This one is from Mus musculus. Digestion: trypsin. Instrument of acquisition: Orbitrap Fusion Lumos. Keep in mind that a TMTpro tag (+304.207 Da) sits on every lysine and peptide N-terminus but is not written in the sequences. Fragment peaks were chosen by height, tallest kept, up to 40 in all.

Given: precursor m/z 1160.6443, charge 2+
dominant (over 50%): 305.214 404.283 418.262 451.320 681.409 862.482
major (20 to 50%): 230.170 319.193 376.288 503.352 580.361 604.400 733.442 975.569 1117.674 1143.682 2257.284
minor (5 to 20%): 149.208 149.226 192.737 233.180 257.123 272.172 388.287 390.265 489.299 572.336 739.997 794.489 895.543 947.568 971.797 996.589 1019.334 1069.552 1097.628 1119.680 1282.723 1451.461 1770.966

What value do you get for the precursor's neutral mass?
2319.274 Da. Working: subtract the proton mass 1.00728 from the m/z, then multiply by 2.

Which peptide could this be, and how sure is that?
VVTEEIM[+15.9949]TTTTITEK - high

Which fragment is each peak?
451.320 y1
580.361 y2
681.409 y3
794.489 y4
895.543 y5
996.589 y6
1097.628 y7
404.283 b1
503.352 b2
604.400 b3
733.442 b4
862.482 b5
975.569 b6
376.288 a1
947.568 a6
305.214 whole tag

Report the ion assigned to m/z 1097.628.
The annotation at m/z 1097.628 is y7, which stands for the last 7 residues (TTTITEK), charge 1+.

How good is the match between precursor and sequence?
Referenced to the computed m/z of 1160.6443, the error is 0.0 ppm.

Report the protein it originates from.
Ankyrin-3 (Ank3, G5E8K5), residues 800 to 814 (shared; other genes: 1).